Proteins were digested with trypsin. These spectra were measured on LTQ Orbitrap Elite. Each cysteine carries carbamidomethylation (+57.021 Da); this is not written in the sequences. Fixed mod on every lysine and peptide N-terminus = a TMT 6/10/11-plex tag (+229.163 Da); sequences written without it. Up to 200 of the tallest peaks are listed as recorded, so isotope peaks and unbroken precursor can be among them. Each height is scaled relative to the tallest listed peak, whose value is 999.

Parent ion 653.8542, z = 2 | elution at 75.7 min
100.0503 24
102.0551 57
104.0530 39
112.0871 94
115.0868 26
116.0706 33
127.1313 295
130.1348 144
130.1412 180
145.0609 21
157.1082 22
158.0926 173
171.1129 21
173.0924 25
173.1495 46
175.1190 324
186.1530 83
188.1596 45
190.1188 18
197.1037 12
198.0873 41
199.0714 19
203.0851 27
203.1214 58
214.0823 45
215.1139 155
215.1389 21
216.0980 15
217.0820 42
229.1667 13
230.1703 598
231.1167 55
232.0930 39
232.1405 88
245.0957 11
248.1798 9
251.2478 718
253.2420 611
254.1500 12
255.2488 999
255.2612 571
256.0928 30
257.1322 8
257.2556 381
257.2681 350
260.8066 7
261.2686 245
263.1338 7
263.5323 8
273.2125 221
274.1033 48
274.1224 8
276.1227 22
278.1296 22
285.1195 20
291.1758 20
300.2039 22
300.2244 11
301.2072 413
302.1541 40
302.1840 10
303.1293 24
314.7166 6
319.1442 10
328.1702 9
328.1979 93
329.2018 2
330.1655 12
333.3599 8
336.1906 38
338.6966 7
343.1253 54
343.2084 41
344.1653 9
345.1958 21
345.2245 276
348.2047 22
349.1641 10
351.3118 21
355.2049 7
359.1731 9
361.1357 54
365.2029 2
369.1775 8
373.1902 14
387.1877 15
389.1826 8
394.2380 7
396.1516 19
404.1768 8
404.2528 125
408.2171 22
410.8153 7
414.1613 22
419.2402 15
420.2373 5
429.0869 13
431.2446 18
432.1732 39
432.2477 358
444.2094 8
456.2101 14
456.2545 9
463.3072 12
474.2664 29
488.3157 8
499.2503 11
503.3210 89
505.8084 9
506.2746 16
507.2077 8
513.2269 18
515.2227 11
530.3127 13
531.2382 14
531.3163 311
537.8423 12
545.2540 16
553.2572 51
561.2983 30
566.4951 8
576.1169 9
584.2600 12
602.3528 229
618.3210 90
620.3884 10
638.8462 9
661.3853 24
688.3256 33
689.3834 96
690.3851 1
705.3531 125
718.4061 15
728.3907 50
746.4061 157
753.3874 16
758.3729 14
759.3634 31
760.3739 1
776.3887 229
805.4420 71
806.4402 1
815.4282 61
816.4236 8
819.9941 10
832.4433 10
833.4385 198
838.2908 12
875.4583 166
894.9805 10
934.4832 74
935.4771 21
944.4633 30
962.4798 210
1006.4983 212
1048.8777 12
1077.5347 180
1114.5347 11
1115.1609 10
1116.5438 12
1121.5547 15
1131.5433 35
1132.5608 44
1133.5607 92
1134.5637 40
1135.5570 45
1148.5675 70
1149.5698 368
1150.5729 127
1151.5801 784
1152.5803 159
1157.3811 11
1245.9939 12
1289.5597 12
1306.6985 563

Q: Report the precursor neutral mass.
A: M = (m/z − 1.00728) × 2 = 1305.694 Da.

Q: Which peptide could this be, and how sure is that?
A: AMVASGSELGR
Match confidence: 99%
Could also be: none

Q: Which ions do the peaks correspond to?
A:
  102.0551 imm E
  104.0530 imm M
  112.0871 imm R-NH3
  127.1313 reporter
  130.1348 reporter
  130.1412 reporter
  157.1082 y1-H2O+
  158.0926 y1-NH3+
  175.1190 y1+
  198.0873 int(ASG-H2O)
  214.0823 int(SGS-H2O)
  215.1139 y2-NH3+
  216.0980 int(ASG)
  230.1703 cleaved tag
  232.0930 int(SGS)
  232.1405 y2+
  256.0928 int(GSE-H2O)
  273.2125 a1+
  274.1033 int(GSE)
  301.2072 b1+
  302.1541 int(MVA)
  303.1293 int(ASGS)
  328.1979 y3-NH3+
  329.2018 y3-NH3+ isotope
  330.1655 int(SEL)
  345.2245 y3+
  361.1357 int(SGSE)
  387.1877 int(GSEL)
  389.1826 int(MVAS)
  404.2528 a2+
  432.2477 b2+
  456.2545 y4-H2O+
  474.2664 y4+
  503.3210 a3+
  531.3163 b3+
  561.2983 y5+
  602.3528 b4+
  618.3210 y6+
  688.3256 y7-NH3+
  689.3834 b5+
  690.3851 b5+ isotope
  705.3531 y7+
  728.3907 b6-H2O+
  746.4061 b6+
  758.3729 y8-H2O+
  759.3634 y8-NH3+
  776.3887 y8+
  805.4420 a7+
  806.4402 a7+ isotope
  815.4282 b7-H2O+
  833.4385 b7+
  875.4583 y9+
  934.4832 a8+
  944.4633 b8-H2O+
  962.4798 b8+
  1006.4983 y10+
  1306.6985 p+

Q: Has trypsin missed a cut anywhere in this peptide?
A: No, none.

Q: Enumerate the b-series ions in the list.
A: b1, b2, b3, b4, b5, b6, b7 and b8.

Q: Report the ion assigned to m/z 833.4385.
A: m/z: 833.4385 | Ion: b7+ | Description: the first 7 residues (AMVASGS), charge 1+

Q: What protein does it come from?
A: Adenylate kinase 2, mitochondrial (AK2, A0A3Q2DCP3), residues 54 to 64.